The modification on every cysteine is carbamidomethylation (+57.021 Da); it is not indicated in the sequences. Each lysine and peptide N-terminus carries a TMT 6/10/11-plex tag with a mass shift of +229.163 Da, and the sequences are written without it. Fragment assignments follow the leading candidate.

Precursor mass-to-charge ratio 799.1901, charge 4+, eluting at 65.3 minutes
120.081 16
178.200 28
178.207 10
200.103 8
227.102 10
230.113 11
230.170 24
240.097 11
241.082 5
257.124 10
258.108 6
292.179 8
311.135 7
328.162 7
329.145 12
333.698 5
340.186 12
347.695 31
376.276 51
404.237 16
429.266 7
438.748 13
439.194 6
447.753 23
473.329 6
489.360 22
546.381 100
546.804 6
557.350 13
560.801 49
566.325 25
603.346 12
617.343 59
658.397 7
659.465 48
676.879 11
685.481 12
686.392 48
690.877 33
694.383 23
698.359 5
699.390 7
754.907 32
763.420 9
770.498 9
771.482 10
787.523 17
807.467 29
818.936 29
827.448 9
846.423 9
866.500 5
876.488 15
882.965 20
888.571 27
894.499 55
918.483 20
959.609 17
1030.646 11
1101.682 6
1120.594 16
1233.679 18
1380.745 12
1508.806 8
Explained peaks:
376.28 y1 +K
489.36 y2 +L
546.38 y3 +G
659.47 y4 +L
787.52 y5 +Q
888.57 y6 +T
959.61 y7 +A
1030.65 y8 +A
1101.68 y9 +A
429.27 b3 +AAG
566.33 b4 +H
694.38 b5 +Q
347.70 b5 2+
807.47 b6 +L
404.24 b6 2+
894.50 b7 +S
447.75 b7 2+
1120.59 b9 +PE
560.80 b9 2+
1233.68 b10 +L
617.34 b10 2+
1380.75 b11 +F
690.88 b11 2+
1508.81 b12 +Q
754.91 b12 2+
818.94 b13 2+ +Q
882.97 b14 2+ +Q
918.48 b15 2+ +A
770.50 y5-NH3
876.49 b7-H2O
438.75 b7-H2O 2+
866.50 a7
200.10 int(QA)
227.10 int(PE)
230.11 int(TQ)
240.10 int(QE-H2O)
257.12 int(QQ)
258.11 int(QE)
311.14 int(AQE-H2O)
328.16 int(QQA)
329.15 int(AQE)
340.19 int(PEL)
120.08 imm F
230.17 intact tag
Hits:
  AAGHQLSPELFQQQAQEAAATQLGLK: 99%
Formula: C135[13C]8H231N37[15N]2O43
Calculated mass: 3192.7297 Da
Precursor mass error: +0.5 ppm
Explained intensity: 81%
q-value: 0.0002
From protein: Protoporphyrinogen oxidase (Ppox, P51175)
Protein positions: 379-404
Species: Mus musculus
Measured neutral mass: 3192.731 Da

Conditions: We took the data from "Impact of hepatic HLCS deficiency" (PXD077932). Material from Mus musculus was analysed. Recorded for this sample: run type: fraction series; material: liver; genotype: Hlcs floxed; time: 24 h fasted; tmt mix: eGFP-injected control and iCre-injected Hlcs liver knockout; fraction: 7. The protease here was trypsin. Measured on Orbitrap Fusion Lumos (HCD).